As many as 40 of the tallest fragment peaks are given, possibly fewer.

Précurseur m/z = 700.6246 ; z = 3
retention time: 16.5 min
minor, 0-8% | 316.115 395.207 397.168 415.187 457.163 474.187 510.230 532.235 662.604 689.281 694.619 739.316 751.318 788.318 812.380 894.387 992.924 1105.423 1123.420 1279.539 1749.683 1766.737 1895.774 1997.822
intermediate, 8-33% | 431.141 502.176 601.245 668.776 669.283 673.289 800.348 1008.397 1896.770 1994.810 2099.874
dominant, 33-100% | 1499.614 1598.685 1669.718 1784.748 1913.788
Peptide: DAEDAVYGRDGYDYDGYR, very high
Modified residues: none | Bonds covered: 14 of 17 | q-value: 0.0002 | Organism: Homo sapiens | Order not shown by the fragments: G11-Y12, G16-R18
Peak assignments: {"316.115": "b3", "395.207": "y3", "431.141": "b4", "502.176": "b5", "510.230": "y4", "601.245": "b6", "668.776": "y11(2+)", "673.289": "y5", "694.619": "parent-H2O(3+)", "788.318": "y6", "992.924": "y17(2+)", "1008.397": "y8", "1105.423": "y9-H2O", "1123.420": "y9", "1279.539": "y10", "1499.614": "y12", "1598.685": "y13", "1669.718": "y14", "1766.737": "y15-H2O", "1784.748": "y15", "1895.774": "y16-H2O", "1896.770": "y16-NH3", "1913.788": "y16"}

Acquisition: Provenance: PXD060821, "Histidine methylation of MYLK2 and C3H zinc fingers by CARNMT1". The study's record names Caenorhabditis elegans and Homo sapiens. enzyme=trypsin. Acquired on timsTOF Pro.